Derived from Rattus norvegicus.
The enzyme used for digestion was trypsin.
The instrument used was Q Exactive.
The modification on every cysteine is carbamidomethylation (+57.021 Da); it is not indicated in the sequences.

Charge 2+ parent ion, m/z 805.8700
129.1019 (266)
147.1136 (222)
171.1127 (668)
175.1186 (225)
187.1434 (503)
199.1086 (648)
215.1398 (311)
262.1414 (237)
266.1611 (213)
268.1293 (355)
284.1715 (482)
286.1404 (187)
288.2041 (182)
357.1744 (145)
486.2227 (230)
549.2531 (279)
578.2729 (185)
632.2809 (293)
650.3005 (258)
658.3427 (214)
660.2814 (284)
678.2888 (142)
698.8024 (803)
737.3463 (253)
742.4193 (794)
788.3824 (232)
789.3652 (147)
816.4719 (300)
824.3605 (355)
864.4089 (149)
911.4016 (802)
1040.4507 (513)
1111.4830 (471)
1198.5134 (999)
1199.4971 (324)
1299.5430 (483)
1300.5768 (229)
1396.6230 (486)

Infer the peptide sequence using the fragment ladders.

Precursor m/z 805.8700, charge 2+, neutral mass 1609.725 Da.

y series, C-terminal residue first, counted from water plus a proton (19.018):
y1 147.1136: +128.0958 = K
y2 262.1414: +115.0278 = D
y? 549.2531: +287.1117 = possibly T + W (order not shown)
y? 650.3005: +101.0474 = T
y? 824.3605: +174.0600 = perhaps S + S
y? 911.4016: +87.0411 = S
y? 1040.4507: +129.0491 = E
y? 1111.4830: +71.0323 = A
y? 1198.5134: +87.0304 = S
y? 1299.5430: +101.0296 = T
Gap from the last y ion to MH+: 311.19 = a stretch that the mass alone does not identify

The steps fix [311.19 Da]TSAES[174.0600 Da]T[287.1117 Da]DK, where a mass stands for residues that they leave open.

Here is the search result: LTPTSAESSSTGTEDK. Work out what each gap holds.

The gap of 311.19 is LTP, calculated 311.185.
The gap of 174.0600 is SS, calculated 174.064.
The gap of 287.1117 is GTE, calculated 287.112.
Its calculated mass is 1609.732 Da, and the precursor gives 1609.725.

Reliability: 0.99
Identified fragments: 1198.5134 [y12]; 698.8024 [y14^2]; 911.4016 [y9]; 171.1127 [int. TP-28]; 199.1086 [int. TP]; 1040.4507 [y10]; 187.1434 [a2]; 1396.6230 [y14]; 1299.5430 [y13]; 1111.4830 [y11]; 824.3605 [y8]; 268.1293 [int. PTS-18]; 215.1398 [b2]; 549.2531 [y5]; 129.1019 [y1-18]; 650.3005 [y6]; 262.1414 [y2]; 486.2227 [int. PTSAE]; 147.1136 [y1]; 286.1404 [int. PTS]